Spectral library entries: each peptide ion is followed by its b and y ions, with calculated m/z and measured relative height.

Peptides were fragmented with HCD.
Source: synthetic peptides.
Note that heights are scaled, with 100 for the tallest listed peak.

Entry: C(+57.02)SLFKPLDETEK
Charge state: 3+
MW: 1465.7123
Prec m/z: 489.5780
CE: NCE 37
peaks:
1. [831.409,100] = y7+
2. [147.113,55] = y1+
3. [621.273,23] = y5+
4. [734.357,20] = y6+
5. [416.208,18] = y7++
6. [361.154,18] = b3+
7. [248.070,16] = b2+
8. [506.246,14] = y4+
9. [959.504,9] = y8+

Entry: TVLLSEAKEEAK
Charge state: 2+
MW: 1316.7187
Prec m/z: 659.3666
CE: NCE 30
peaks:
1. [891.442,100] = y8+
2. [201.123,93] = b2+
3. [559.309,86] = y10++
4. [314.207,64] = b3+
5. [1117.610,63] = y10+
6. [1004.526,60] = y9+
7. [502.767,21] = y9++
8. [218.150,20] = y2+
9. [675.367,20] = y6+
10. [804.410,19] = y7+
11. [446.225,13] = y8++
12. [147.113,11] = y1+
13. [1100.583,11] = b10+
14. [604.330,10] = y5+
15. [476.235,9] = y4+
16. [608.843,8] = y11++
17. [427.292,7] = b4+
18. [347.193,4] = y3+
19. [1171.620,3] = b11+
20. [550.795,2] = b10++
21. [514.324,2] = b5+
22. [714.403,1] = b7+
23. [586.314,1] = b11++
24. [643.366,1] = b6+

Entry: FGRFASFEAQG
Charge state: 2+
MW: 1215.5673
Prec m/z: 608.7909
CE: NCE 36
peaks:
1. [942.447,100] = b8+
2. [813.404,38] = b7+
3. [666.336,26] = b6+
4. [1013.484,23] = b9+
5. [204.098,14] = y2+
6. [579.304,8] = b5+
7. [361.198,8] = b3+
8. [471.727,3] = b8++
9. [508.267,3] = b4+
10. [275.135,3] = y3+
11. [407.206,2] = b7++
12. [1012.485,1] = y9+
13. [333.672,1] = b6++
14. [507.246,1] = b9++
15. [205.097,1] = b2+

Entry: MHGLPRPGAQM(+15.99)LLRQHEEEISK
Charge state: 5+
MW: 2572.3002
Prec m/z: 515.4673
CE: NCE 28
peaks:
1. [269.107,100] = b2+
2. [712.372,67] = y18+++
3. [691.375,31] = y11++
4. [147.113,30] = y1+
5. [613.991,30] = b16+++
6. [234.145,28] = y2+
7. [605.314,28] = y5+
8. [634.833,19] = y10++
9. [510.264,16] = y12+++
10. [627.988,16] = y16+++
11. [523.272,16] = b10++
12. [476.271,15] = y4+
13. [743.034,14] = b19+++
14. [459.242,12] = b9++
15. [734.357,12] = y6+
16. [461.253,11] = y11+++
17. [347.229,11] = y3+
18. [568.305,10] = b15+++
19. [578.291,9] = y9++
20. [692.366,8] = b6+
21. [346.687,8] = b6++
22. [700.019,8] = b18+++
23. [439.212,7] = b4+
24. [596.789,7] = b11++
25. [303.161,7] = y5++
26. [657.005,6] = b17+++
27. [653.331,5] = b12++
28. [326.128,5] = b3+
29. [367.682,4] = y6++
30. [500.241,4] = y8++

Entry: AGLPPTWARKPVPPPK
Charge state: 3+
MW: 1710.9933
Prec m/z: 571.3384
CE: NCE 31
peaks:
1. [735.933,100] = y13++
2. [687.406,38] = y12++
3. [438.271,30] = y4+
4. [147.113,10] = y1+
5. [341.218,10] = y3+
6. [242.150,9] = b3+
7. [244.166,7] = y2+
8. [638.880,5] = y11++
9. [820.985,4] = y15++
10. [129.066,3] = b2+
11. [588.356,3] = y10++
12. [171.113,2] = y3++
13. [339.203,2] = b4+
14. [792.475,2] = y14++
15. [918.588,1] = y8+
16. [1373.805,1] = y12+
17. [989.625,1] = y9+
18. [723.382,1] = b7+

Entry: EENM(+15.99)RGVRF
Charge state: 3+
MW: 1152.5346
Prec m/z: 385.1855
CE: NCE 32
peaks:
1. [448.232,100] = y7++
2. [478.277,76] = y4+
3. [391.211,57] = y6++
4. [317.693,56] = y5++
5. [322.187,48] = y2+
6. [512.753,29] = y8++
7. [166.086,28] = y1+
8. [421.256,25] = y3+

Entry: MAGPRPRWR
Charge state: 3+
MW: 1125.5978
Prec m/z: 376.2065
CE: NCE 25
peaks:
1. [498.286,100] = y8++
2. [462.767,49] = y7++
3. [175.119,24] = y1+
4. [203.085,8] = b2+
5. [307.680,6] = y4++
6. [383.711,5] = b7++
7. [434.257,4] = y6++
8. [361.198,3] = y2+
9. [513.260,3] = b5+
10. [260.106,1] = b3+

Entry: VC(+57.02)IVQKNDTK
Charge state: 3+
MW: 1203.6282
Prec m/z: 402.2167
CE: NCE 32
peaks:
1. [248.160,100] = y2+
2. [832.452,59] = y7+
3. [147.113,55] = y1+
4. [260.106,41] = b2+
5. [605.325,38] = y5+
6. [477.230,32] = y4+
7. [553.287,32] = y9++
8. [733.384,31] = y6+
9. [373.190,25] = b3+
10. [416.730,14] = y7++
11. [363.187,12] = y3+
12. [473.272,9] = y8++
13. [367.196,7] = y6++
14. [945.536,5] = y8+
15. [472.259,4] = b4+

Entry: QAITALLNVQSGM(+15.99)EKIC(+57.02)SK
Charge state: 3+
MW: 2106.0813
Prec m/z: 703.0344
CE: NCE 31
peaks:
1. [200.103,100] = b2+
2. [755.374,92] = y13++
3. [698.832,74] = y12++
4. [897.958,71] = y16++
5. [394.175,68] = y3+
6. [811.916,66] = y14++
7. [313.187,66] = b3+
8. [1055.486,64] = y9+
9. [1183.545,55] = y10+
10. [847.434,53] = y15++
11. [954.500,39] = y17++
12. [234.145,39] = y2+
13. [641.810,32] = y11++
14. [507.260,32] = y4+
15. [968.454,29] = y8+
16. [147.113,29] = y1+
17. [635.354,25] = y5+
18. [592.276,22] = y10++
19. [1396.656,21] = y12+
20. [1282.613,11] = y11+
21. [764.397,10] = y6+

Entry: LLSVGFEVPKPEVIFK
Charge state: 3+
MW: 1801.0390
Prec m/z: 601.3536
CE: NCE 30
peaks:
1. [788.443,100] = y14++
2. [695.392,34] = y12++
3. [227.175,34] = b2+
4. [957.577,23] = y8+
5. [845.477,14] = b8+
6. [844.985,14] = y15++
7. [744.927,12] = y13++
8. [294.181,11] = y2+
9. [732.429,7] = y6+
10. [147.113,6] = y1+
11. [314.207,6] = b3+
12. [666.882,5] = y11++
13. [479.292,3] = y8++
14. [1056.645,3] = y9+
15. [528.826,3] = y9++
16. [593.348,3] = y10++
17. [407.265,3] = y3+
18. [1185.688,3] = y10+
19. [506.334,2] = y4+
20. [1389.778,1] = y12+
21. [746.408,1] = b7+
22. [860.524,1] = y7+
23. [430.766,1] = y7++